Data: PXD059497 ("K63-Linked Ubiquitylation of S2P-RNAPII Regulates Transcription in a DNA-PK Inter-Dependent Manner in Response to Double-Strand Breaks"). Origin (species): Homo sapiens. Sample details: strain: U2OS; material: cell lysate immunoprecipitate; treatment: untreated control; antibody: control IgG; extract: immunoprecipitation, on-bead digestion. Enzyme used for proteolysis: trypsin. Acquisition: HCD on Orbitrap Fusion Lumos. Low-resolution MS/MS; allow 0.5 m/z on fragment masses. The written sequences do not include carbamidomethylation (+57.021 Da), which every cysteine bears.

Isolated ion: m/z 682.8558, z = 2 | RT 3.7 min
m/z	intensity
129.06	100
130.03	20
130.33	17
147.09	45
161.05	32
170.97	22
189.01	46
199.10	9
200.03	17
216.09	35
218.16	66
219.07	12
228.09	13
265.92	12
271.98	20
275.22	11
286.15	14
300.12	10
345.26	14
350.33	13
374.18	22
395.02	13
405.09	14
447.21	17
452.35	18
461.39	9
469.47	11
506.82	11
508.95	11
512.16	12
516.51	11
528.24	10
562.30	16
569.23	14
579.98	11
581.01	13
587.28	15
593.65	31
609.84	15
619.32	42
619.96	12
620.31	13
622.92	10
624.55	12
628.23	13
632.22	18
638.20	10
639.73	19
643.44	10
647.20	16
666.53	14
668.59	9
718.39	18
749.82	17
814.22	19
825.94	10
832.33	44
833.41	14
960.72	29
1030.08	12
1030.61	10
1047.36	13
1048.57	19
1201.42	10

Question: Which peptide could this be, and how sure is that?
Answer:
1. TSESKNVGSTGVAK - 0.99

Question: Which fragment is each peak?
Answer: y1-H2O (129.06), y1 (147.09), a2 (161.05), b2-H2O (170.97), b2 (189.01), y2-H2O (200.03), y2 (218.16), b3-H2O or y3-NH3 (300.12), y4 (374.18), b4 (405.09), y6 (562.30), y7 (619.32), b6 (647.20), y8 (718.39), y9 (832.33), y9 isotope (833.41), b11 (1048.57)

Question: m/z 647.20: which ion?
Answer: m/z 647.20 represents b6, namely the first 6 residues (TSESKN), charge 1+.